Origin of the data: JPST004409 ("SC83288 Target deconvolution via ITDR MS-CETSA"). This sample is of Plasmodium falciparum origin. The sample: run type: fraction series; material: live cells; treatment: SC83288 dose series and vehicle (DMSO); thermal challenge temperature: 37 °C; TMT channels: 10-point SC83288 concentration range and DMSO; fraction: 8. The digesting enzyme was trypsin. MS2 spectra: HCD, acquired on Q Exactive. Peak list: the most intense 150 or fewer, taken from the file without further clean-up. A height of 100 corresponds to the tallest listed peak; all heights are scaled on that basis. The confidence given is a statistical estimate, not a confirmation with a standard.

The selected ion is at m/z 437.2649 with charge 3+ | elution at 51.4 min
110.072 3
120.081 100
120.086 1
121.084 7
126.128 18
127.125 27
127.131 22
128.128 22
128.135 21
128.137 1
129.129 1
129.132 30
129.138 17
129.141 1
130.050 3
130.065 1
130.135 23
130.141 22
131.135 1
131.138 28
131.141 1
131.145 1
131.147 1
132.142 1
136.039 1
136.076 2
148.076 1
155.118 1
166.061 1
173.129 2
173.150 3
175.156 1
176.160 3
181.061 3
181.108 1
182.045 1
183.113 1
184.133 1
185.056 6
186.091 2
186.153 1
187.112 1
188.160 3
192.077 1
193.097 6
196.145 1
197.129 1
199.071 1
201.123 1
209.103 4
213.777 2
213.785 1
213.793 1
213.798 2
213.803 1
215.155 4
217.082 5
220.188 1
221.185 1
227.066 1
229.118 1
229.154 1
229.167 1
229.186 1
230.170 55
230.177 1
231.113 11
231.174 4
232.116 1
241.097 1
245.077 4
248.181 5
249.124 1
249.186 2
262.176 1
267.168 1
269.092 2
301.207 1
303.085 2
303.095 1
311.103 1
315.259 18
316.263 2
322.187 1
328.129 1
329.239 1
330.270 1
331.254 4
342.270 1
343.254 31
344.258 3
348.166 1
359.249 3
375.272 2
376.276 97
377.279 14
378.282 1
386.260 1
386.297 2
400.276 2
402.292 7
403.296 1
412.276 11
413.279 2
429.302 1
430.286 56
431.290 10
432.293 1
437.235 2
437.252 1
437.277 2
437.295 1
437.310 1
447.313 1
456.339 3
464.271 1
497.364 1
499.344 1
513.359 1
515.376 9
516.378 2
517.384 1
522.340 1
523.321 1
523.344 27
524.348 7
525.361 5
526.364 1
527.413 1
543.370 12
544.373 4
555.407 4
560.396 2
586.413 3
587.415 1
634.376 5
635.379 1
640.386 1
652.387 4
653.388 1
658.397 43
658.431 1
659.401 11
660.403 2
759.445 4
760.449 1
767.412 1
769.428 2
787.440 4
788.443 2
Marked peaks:
ion	m/z
y1+ +K(+229.16)	376.28
y2+ +F	523.34
y2++	262.18
y3+ +E	652.39
y4+ +D	767.41
b1+ +(+229.16)-I	343.25
b2+ +S	430.29
b3+ +L	543.37
b4+ +D	658.40
b5+ +E	787.44
y1-NH3+	359.25
y3-H2O+	634.38
b2-H2O+	412.28
b3-H2O+	525.36
b4-H2O+	640.39
b5-H2O+	769.43
a1+	315.26
a2+	402.29
a3+	515.38
a5+	759.45
int. SL-CO	173.13
int. SL-H2O	183.11
int. SL	201.12
int. DE-CO	217.08
int. DE-H2O	227.07
int. LD	229.12
int. DE	245.08
F immonium	120.08
whole tag	230.17
tag reporter	126.13
tag reporter	127.13
tag reporter	127.13
tag reporter	128.13
tag reporter	128.14
tag reporter	128.14
tag reporter	129.13
tag reporter	129.13
tag reporter	129.14
tag reporter	129.14
tag reporter	130.14
tag reporter	130.14
tag reporter	131.14
tag reporter	131.14
tag reporter	131.14
tag reporter	131.15
tag reporter	131.15
F immonium isotope	121.08
whole tag isotope	231.17
a1+ isotope	316.26
b1+ isotope	344.26
y1+ isotope	377.28
y1+ 2nd isotope	378.28
a2+ isotope	403.30
b2-H2O+ isotope	413.28
b2+ isotope	431.29
b2+ 2nd isotope	432.29
a3+ isotope	516.38
a3+ 2nd isotope	517.38
y2+ isotope	524.35
b3-H2O+ isotope	526.36
b3+ isotope	544.37
y3-H2O+ isotope	635.38
y3+ isotope	653.39
b4+ isotope	659.40
b4+ 2nd isotope	660.40
a5+ isotope	760.45
b5+ isotope	788.44
Rank 1: (+229.16)-ISLDEFK(+229.16) (firm, 99%)
Calculated monoisotopic mass: 1308.7695 Da; Precursor mass error: +2.6 ppm; Bond coverage: 6 of 6; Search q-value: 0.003; Protein: Endoplasmic reticulum-resident calcium binding protein (ERC, Q8IIR7); Residues: 192-198; Observed mass: 1308.773 Da; Order taken from the database: none